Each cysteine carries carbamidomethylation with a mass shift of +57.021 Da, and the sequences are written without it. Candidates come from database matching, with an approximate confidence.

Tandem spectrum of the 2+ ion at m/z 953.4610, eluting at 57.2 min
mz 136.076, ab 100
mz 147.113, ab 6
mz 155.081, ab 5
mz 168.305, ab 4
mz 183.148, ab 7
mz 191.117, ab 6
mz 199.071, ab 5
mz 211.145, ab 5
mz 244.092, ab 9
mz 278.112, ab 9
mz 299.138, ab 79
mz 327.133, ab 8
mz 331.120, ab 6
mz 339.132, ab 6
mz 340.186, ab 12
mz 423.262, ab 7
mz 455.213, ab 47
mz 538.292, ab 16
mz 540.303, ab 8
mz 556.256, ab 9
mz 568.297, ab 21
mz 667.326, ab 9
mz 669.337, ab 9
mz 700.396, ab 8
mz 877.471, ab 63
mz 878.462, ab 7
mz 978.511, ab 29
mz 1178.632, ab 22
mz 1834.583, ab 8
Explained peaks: 147.113 is y1 +K; 423.262 is y3 +LY; 538.292 is y4 +D; 667.326 is y5 +E; 877.471 is y7 +PL; 978.511 is y8 +T; 1178.632 is y10 +SI; 327.133 is b2 +YY; 299.138 is a2; 183.148 is PL-CO internal; 211.145 is PL internal; 244.092 is GGE internal; 278.112 is YGG internal; 340.186 is PLE internal; 455.213 is PLED internal; 568.297 is PLEDL internal; 136.076 is immonium Y
Putative peptide: YYGGESASITPLEDLYK
Match confidence: very strong
Mods: none
Formula: C87H128N18O30
Calculated mass: 1904.9044 Da
Mass error: +1.6 ppm
Intensity explained: 85%
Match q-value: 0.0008
Protein: Rab GDP dissociation inhibitor beta (GDI2, P50395)
Residues: 38-54
Protein's organism: Homo sapiens
Peptide ends: one end was not made by the enzyme
Order not fixed by the main ion series: G3-A7, S8-I9, P11-L12, L15-Y16

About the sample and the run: Taxon: Homo sapiens. The sample: material: skin, forearm (sun-exposed); extract: cellular fraction (NaCl/CHAPS). For digestion, trypsin was used. MS/MS acquired on LTQ Orbitrap Velos.